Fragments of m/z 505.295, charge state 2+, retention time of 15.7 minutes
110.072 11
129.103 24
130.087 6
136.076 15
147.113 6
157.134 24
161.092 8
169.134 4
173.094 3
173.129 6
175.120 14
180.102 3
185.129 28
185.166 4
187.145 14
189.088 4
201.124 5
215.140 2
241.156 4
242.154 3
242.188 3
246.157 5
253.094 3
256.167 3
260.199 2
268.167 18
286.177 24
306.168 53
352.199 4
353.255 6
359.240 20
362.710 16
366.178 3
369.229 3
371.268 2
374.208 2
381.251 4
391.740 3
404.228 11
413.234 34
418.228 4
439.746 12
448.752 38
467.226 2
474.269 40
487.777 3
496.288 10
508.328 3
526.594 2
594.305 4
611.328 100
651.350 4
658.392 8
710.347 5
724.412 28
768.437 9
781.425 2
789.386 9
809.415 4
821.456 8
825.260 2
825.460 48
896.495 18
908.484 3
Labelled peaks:
175.120 y1
246.157 y2
359.240 y3
474.269 y4
611.328 y5
306.168 y5 2+
724.412 y6
362.710 y6 2+
825.460 y7
413.234 y7 2+
896.495 y8
448.752 y8 2+
185.129 b2
286.177 b3
651.350 b6
594.305 y5-NH3
404.228 y7-H2O 2+
439.746 y8-H2O 2+
268.167 b3-H2O
381.251 b4-H2O
157.134 a2
496.288 p-H2O 2+
173.094 int(AT)
187.145 int(TI-CO)
215.140 int(TI)
253.094 int(HD)
352.199 int(TIH)
366.178 int(IHD)
467.226 int(TIHD)
110.072 Imm-H
Candidate: LATIHDIAR
Confidence: 0.99
Modified residues: none | Explained intensity: 77% | Bond coverage: 8 of 8 | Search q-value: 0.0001 | Protein: Acetoin utilization deacetylase AcuC (SAMN02745219_00449, A0A1M6BMN4) | Residues: 54-62

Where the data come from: Sample organism: Desulfofundulus sp. TPOSR. Sample details: strain: TPOSR (DSM 110707); genome: GCF_011393055.1; material: cells; treatment: lactate (20 mM) as electron donor; time: mid-exponential phase. The peptides come from proteins digested with trypsin. Recorded with HCD fragmentation (instrument: Orbitrap Exploris 480).